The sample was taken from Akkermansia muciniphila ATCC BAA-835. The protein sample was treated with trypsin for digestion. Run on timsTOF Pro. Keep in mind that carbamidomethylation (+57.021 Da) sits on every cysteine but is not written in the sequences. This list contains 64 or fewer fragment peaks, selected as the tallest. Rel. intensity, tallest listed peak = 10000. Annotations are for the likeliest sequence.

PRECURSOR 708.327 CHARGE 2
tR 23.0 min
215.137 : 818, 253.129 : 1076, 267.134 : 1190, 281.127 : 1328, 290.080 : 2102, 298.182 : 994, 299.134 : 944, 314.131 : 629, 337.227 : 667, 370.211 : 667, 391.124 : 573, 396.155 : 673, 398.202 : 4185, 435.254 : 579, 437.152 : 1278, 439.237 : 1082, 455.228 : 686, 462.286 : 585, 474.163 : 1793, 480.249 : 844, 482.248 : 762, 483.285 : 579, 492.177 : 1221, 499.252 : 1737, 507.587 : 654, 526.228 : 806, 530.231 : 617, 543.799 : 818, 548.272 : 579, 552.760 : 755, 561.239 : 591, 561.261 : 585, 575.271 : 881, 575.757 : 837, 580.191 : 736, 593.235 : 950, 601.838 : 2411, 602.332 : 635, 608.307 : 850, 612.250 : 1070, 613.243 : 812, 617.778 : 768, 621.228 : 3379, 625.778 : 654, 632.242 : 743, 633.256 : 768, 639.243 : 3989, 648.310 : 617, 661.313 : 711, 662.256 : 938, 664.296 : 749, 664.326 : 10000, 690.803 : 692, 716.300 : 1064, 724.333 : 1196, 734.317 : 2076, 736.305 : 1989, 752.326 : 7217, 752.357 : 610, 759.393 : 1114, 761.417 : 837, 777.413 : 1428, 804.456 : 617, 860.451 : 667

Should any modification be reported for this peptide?
No, none to report.

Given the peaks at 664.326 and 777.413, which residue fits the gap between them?
Observed difference: 113.087. Matching residue: leucine or isoleucine (L/I). Residue mass: 113.084.

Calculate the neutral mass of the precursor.
The m/z less the proton mass (1.00728), all multiplied by 2, is 1414.639 Da.

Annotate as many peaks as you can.
267.134 (y2), 480.249 (y4), 664.326 (y6), 777.413 (y7), 290.080 (b2), 391.124 (b3), 492.177 (b4), 639.243 (b5), 752.326 (b6), 759.393 (y7-H2O), 474.163 (b4-H2O), 621.228 (b5-H2O), 734.317 (b6-H2O), 724.333 (a6), 299.134 (int PSN), 398.202 (int PSNV), 499.252 (int PSNVT)

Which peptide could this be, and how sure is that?
1. CETTFIPSNVTF - 99%